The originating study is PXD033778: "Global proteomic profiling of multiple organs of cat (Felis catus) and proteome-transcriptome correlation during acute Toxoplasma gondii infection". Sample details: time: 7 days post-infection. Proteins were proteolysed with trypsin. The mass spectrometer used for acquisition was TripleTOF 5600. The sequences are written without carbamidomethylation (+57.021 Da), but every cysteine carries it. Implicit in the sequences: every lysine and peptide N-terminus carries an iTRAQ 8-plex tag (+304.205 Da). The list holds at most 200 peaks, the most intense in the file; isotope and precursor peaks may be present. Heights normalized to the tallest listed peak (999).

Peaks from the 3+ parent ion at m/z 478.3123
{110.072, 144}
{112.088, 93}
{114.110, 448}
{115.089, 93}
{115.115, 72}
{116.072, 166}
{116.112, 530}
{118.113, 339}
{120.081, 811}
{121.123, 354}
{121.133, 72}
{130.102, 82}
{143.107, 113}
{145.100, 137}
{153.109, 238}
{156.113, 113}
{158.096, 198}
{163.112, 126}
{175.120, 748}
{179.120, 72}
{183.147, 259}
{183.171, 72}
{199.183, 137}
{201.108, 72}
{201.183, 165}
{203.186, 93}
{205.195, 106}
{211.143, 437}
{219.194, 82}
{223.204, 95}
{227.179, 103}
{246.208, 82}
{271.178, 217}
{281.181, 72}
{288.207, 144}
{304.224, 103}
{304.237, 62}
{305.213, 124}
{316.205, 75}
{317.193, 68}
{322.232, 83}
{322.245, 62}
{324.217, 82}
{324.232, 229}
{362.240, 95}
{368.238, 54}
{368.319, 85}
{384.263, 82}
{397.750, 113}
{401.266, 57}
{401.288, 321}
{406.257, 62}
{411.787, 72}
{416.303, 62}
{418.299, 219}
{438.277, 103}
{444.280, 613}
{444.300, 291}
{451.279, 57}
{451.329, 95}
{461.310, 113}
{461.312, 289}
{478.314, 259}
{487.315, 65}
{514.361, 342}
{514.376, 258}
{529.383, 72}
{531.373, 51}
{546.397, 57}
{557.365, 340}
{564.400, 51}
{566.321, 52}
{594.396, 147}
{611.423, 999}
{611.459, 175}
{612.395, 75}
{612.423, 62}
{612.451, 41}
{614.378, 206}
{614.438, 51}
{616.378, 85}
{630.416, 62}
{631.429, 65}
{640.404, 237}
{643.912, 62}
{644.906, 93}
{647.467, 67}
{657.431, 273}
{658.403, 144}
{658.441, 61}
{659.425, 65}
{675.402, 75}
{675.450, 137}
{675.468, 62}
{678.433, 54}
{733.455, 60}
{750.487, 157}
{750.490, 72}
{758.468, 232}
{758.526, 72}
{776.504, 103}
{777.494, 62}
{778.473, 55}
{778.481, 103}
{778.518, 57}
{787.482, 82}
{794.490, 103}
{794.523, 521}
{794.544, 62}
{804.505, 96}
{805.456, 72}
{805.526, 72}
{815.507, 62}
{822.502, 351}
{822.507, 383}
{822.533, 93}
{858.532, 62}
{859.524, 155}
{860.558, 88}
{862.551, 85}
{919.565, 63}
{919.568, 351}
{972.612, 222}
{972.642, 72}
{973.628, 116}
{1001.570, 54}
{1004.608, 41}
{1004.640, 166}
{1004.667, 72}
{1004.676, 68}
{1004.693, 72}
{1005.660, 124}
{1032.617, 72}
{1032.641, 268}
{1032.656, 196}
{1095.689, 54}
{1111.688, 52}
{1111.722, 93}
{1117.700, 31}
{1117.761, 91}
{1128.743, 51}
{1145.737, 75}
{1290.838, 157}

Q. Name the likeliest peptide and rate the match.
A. {"RLTFPLIIR": "99%"}

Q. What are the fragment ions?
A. 175.120 y1, 288.207 y2, 401.288 y3, 514.376 y4, 611.423 y5, 859.524 y7, 972.612 y8, 461.312 b1, 675.450 b3, 822.507 b4, 919.568 b5, 1032.656 b6, 1145.737 b7, 158.096 y1-17, 271.178 y2-17, 384.263 y3-17, 594.396 y5-17, 557.365 b2-17, 657.431 b3-18, 804.505 b4-18, 451.279 b5-18(2+), 546.397 a2, 794.523 a4, 478.314 parent(3+), 112.088 Imm-R-17, 305.213 tag ion, 114.110 tag reporter, 115.115 tag reporter, 116.112 tag reporter, 118.113 tag reporter, 121.123 tag reporter, 612.423 y5 M+1, 658.441 b3-18 M+1

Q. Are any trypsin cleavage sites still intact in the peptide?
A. Number missed: 1, directly after R1.

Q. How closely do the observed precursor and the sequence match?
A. m/z (calc) = 478.3150; error = -5.7 ppm.

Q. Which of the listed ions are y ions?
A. y1, y2, y3, y4, y5, y7 and y8.